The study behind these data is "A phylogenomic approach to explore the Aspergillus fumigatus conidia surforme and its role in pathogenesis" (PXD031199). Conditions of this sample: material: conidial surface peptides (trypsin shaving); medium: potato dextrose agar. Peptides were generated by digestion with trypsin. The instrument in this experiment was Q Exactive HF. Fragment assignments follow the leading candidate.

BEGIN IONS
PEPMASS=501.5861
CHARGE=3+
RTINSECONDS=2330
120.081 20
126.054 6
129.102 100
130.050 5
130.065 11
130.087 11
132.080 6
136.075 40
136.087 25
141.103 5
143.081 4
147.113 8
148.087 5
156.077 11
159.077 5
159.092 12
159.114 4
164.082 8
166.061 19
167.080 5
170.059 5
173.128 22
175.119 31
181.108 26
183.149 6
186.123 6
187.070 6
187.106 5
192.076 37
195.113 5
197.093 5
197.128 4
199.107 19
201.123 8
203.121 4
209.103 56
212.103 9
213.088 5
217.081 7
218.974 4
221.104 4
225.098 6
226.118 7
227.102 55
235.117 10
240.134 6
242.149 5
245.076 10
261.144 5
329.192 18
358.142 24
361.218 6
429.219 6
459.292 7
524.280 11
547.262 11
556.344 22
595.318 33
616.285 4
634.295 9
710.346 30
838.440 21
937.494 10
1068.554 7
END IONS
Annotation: 175.12 y1 +R, 361.22 y3 +SV, 524.28 y4 +Y, 595.32 y5 +A, 710.35 y6 +D, 838.44 y7 +K, 1068.55 y9 +MV, 209.10 b2 +AH, 181.11 a2, 358.14 int PEM, 136.08 imm(Y)
Assignment: AHPEMVKDAYSVR
Reliability: 99%
Calculated monoisotopic mass: 1501.7347 Da; Mass error: +1.1 ppm; Explained intensity: 32%; Precursor neutral mass: 1501.736 Da